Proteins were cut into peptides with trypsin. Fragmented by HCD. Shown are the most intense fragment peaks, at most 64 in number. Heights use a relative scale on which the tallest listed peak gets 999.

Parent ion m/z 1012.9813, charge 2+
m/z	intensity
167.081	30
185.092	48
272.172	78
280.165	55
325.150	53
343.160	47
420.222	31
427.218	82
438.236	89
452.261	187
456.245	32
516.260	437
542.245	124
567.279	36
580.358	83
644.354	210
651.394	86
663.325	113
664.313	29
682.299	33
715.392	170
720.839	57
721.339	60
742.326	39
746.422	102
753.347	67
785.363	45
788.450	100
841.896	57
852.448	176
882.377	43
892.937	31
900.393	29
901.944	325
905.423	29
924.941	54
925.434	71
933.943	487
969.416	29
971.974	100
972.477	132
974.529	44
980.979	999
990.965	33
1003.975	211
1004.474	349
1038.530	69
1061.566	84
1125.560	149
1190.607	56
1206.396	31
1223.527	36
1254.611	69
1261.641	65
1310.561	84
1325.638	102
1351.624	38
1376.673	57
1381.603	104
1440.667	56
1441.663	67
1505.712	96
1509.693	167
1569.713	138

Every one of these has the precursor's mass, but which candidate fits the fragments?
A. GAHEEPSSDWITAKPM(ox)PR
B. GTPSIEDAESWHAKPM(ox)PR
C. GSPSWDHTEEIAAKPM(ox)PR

B: GTPSIEDAESWHAKPM(ox)PR. Counting the matched b and y ions gives 7 for A, 22 for B and 7 for C.

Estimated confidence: confident, 99%
Fragment assignments: 272.172 y2, 516.260 y4, 644.354 y5, 715.392 y6, 852.448 y7, 1038.530 y8, 1125.560 y9, 1254.611 y10, 1325.638 y11, 663.325 y11 2+, 1440.667 y12, 720.839 y12 2+, 1569.713 y13, 785.363 y13 2+, 841.896 y14 2+, 933.943 y16 2+, 343.160 b4, 456.245 b5, 900.393 b9, 1310.561 b12, 1381.603 b13, 1509.693 b14, 452.261 y4-CH4SO, 580.358 y5-CH4SO, 651.394 y6-CH4SO, 788.450 y7-CH4SO, 974.529 y8-CH4SO, 1061.566 y9-CH4SO, 1190.607 y10-CH4SO, 1261.641 y11-CH4SO, 1376.673 y12-CH4SO, 1505.712 y13-CH4SO, 901.944 y16-CH4SO 2+, 924.941 y16-H2O 2+, 925.434 y16-NH3 2+, 325.150 b4-H2O, 438.236 b5-H2O, 567.279 b6-H2O, 682.299 b7-H2O, 753.347 b8-H2O, 882.377 b9-H2O, 969.416 b10-H2O, 980.979 parent-CH4SO 2+, 1003.975 parent-H2O 2+, 1004.474 parent-NH3 2+, 167.081 int. PS-H2O, 185.092 int. PS, 427.218 int. PSIE, 542.245 int. PSIED, 721.339 y12 2+ isotope, 1441.663 y12 isotope